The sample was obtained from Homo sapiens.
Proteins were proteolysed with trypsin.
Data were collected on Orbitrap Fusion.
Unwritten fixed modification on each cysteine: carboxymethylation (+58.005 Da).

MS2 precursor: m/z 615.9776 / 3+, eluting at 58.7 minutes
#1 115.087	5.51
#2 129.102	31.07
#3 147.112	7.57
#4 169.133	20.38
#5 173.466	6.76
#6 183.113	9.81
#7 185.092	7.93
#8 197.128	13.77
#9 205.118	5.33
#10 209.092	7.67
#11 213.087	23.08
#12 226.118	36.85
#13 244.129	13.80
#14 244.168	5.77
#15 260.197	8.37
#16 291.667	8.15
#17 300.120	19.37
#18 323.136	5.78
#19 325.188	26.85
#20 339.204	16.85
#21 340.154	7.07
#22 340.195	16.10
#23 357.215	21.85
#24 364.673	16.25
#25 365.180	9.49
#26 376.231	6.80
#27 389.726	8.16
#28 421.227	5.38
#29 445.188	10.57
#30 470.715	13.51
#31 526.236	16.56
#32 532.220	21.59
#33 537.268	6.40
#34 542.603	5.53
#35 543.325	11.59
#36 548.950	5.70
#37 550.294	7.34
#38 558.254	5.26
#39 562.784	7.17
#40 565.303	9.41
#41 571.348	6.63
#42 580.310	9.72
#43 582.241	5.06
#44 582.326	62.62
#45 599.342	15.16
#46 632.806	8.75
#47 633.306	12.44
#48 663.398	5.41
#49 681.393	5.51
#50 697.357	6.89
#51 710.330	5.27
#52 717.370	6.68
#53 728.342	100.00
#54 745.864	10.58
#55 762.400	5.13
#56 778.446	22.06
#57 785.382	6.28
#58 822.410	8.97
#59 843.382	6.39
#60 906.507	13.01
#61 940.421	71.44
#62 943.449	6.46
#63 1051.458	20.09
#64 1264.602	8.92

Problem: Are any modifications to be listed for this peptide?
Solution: No, nothing to report.

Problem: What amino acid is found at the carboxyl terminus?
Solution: Residue: lysine (K).

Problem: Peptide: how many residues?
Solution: The peptide has 16 residues.

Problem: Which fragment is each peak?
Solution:
  129.10 y1-H2O
  147.11 y1
  169.13 internal PV-CO
  185.09 internal PD-CO
  197.13 internal PV
  213.09 internal PD
  226.12 b2-H2O
  244.13 b2
  291.67 b5++
  325.19 internal QPV
  339.20 b3-H2O
  340.20 b6++
  357.22 b3
  364.67 y6++
  389.73 b7++
  445.19 y3
  470.72 y8++
  526.24 y9-NH3++
  532.22 y4
  537.27 internal PVQPD
  565.30 b5-NH3
  582.33 b5
  632.81 y11++
  633.31 y11++ iso1
  710.33 y6-H2O
  728.34 y6
  778.45 b7
  906.51 b8
  940.42 y8
  1051.46 y9-NH3
  1264.60 y11

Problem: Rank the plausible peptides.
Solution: DKLPQPVQPDPVSHCK
Match confidence: 99%

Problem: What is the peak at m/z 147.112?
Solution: The ion y1 accounts for m/z 147.112: the last residue (K), charge 1+.

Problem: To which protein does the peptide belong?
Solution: Integrin beta-1 (ITGB1, P05556), residues 677 to 692.

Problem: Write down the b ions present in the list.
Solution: b2, b3, b5, b6, b7 and b8.